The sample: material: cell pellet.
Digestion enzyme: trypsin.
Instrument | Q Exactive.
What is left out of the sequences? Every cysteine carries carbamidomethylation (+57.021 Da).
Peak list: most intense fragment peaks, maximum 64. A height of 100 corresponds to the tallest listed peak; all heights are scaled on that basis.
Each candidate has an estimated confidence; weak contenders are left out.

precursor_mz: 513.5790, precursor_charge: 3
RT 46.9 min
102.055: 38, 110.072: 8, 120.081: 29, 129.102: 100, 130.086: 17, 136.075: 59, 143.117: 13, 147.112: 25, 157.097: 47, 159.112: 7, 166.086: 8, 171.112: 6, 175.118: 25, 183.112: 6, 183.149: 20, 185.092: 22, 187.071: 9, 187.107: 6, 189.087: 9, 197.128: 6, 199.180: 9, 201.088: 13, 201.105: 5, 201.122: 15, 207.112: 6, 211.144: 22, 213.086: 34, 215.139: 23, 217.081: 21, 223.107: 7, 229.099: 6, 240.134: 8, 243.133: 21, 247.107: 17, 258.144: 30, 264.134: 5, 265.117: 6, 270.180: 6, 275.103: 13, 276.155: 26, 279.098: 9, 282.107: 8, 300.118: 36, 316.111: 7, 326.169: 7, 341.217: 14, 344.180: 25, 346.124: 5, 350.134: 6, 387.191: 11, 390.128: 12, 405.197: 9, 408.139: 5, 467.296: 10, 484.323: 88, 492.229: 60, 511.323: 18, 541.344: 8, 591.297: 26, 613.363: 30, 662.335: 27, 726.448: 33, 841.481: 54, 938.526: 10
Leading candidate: GVIEYDAEAVSEEK
Est. probability: 99%
PTMs: none | Molecular formula: C66H103N15O27 | Precursor error: +0.3 ppm | Intensity explained: 41% | Bond coverage: 8 of 13 | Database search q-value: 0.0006 | Protein: Probable transcriptional regulatory protein HMPREF9195_01313 (HMPREF9195_01313, A0AA87TEU5) | Observed mass: 1537.715 Da | Residues whose order the peaks leave open: G1-V2, E4-E8
Peak annotations: 102.055 (imm E), 129.102 (a2), 130.086 (y1-NH3), 136.075 (imm Y), 147.112 (y1), 157.097 (b2), 258.144 (y2-H2O), 270.180 (b3), 276.155 (y2), 316.111 (int DAE), 346.124 (int SEE), 350.134 (int YDA), 387.191 (y3-H2O), 390.128 (int EYD-H2O), 405.197 (y3), 408.139 (int EYD), 492.229 (y4), 591.297 (y5), 662.335 (y6)